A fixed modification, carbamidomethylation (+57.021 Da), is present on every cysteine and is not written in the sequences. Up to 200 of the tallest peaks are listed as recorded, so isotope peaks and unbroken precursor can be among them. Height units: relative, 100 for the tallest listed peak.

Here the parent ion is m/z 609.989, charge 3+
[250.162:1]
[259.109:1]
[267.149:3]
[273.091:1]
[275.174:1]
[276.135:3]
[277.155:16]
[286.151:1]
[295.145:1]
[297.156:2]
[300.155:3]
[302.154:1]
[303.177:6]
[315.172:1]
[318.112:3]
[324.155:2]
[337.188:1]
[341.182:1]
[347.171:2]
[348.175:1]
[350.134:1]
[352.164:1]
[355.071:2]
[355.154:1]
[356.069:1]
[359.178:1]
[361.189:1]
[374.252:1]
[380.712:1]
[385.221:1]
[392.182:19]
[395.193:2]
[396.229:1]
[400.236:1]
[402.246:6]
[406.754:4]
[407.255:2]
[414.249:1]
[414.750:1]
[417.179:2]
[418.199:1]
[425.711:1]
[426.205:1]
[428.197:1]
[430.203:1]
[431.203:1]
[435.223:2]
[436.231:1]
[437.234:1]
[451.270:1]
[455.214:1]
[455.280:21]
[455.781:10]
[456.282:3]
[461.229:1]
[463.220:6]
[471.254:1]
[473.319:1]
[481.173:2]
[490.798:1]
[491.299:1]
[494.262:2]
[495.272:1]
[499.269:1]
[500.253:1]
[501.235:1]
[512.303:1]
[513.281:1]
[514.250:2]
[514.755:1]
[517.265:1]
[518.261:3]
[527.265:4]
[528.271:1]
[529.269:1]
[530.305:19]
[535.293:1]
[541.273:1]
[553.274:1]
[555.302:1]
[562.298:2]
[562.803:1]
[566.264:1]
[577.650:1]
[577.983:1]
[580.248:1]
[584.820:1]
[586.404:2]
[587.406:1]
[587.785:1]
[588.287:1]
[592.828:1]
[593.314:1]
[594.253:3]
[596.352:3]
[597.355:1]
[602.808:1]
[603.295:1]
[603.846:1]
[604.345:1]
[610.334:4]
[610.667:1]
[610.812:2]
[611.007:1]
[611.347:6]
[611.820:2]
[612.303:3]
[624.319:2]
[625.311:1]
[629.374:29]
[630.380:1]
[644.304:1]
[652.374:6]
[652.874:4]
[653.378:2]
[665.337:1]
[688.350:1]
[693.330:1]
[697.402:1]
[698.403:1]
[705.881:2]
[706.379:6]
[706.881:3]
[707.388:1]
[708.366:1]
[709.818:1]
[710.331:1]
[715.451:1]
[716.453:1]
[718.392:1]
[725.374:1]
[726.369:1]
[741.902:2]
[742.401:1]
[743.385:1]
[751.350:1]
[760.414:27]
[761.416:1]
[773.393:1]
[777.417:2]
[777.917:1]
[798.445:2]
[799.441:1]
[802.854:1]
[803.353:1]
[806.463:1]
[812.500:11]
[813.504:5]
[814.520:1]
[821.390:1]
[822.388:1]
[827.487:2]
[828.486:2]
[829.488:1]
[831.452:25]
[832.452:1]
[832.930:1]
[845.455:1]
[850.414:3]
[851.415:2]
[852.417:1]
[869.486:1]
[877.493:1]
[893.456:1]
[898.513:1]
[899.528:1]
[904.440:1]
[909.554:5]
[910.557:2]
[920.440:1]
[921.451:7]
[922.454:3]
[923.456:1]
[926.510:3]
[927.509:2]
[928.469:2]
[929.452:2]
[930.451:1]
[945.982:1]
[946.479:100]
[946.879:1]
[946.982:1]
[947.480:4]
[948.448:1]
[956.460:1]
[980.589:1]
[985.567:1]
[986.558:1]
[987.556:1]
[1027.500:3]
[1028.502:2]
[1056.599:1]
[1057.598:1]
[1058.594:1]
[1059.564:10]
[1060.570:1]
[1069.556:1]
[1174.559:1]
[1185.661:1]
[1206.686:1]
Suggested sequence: FQAAPEQASAPQWLKR
Posterior probability: 90%
Modifications: none | Monoisotopic mass: 1826.9428 Da | Intensity explained: 3% | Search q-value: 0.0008 | Taxon: Myxococcus xanthus | Neutral mass: 1826.945 Da | Order not shown by the fragments: F1-Q2, P5-E6, P11-R16
What each peak is:
y6 827.487
y6++ 414.249
y7 898.513
y8 985.567
y9 1056.599
y10++ 592.828
y12++ 705.881
b2 276.135
b3 347.171
b6 644.304
b2-NH3 259.109
b3 isotope 348.175
Likely also present: VPAQMPPEAPPELVAKR [z=3] - y3 374.252, y4 473.319, b5 527.265, y5 586.404, b6 624.319, y6 715.451, y7 812.500, b8 850.414, y8 909.554, b9 921.451, y9 980.589, y11 1206.686

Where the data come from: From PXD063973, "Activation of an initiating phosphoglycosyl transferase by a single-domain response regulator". Biological source: Myxococcus xanthus DK 1622. The sample: strain: DK1622 background; material: cells. enzyme=trypsin. Acquired on Orbitrap Exploris 480 with HCD.